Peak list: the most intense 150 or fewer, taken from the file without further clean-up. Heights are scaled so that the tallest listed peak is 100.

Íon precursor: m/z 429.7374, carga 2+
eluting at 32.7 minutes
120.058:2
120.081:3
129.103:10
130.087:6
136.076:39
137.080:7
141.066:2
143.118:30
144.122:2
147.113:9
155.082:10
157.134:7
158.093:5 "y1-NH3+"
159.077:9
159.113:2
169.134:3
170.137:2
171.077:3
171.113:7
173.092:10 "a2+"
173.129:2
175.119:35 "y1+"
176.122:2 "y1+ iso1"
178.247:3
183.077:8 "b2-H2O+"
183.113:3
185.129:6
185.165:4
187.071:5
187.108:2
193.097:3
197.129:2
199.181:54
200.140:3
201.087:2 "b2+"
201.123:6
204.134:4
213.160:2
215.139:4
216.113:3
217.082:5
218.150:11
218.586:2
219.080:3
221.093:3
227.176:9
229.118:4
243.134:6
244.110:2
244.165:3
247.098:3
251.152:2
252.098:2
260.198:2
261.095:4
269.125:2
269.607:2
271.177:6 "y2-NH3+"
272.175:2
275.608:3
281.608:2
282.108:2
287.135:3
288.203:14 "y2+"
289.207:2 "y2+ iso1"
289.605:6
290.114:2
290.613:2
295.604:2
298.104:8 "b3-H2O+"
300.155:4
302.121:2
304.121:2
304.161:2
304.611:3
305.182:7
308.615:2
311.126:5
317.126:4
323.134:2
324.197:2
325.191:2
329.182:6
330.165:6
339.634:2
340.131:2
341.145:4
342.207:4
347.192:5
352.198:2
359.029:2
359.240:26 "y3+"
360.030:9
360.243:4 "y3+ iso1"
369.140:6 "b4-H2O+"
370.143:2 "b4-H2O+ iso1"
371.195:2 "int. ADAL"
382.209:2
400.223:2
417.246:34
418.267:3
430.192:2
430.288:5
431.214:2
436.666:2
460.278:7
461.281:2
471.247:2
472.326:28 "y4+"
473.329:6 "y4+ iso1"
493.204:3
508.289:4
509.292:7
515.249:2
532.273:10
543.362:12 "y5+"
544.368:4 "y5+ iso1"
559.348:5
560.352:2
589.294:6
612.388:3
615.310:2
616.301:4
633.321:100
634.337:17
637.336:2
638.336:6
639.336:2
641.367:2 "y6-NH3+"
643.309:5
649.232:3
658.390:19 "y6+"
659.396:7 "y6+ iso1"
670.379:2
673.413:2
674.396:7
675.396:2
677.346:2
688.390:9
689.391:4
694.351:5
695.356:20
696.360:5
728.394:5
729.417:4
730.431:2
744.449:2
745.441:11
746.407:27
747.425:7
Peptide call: EADALALR
Chance of being right: 0.99
Mods: none | Formula: C36H63N11O13 | Calculated mass: 857.4607 Da | Cleavages seen: 6 of 7
Further peaks fit a co-eluting peptide: GLEVIEAK [z=2] - 147.113 is y1+, 171.113 is b2+, 218.150 is y2+, 300.155 is b3+, 347.192 is y3+, 460.278 is y4+, 559.348 is y5+, 688.390 is y6+

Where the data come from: Source organism: Moorella thermoacetica ATCC 39073. Experimental condition: strain: ATCC 39073. The proteins had been digested by trypsin. For these measurements the instrument was Orbitrap Fusion Lumos and fragmentation was done by HCD.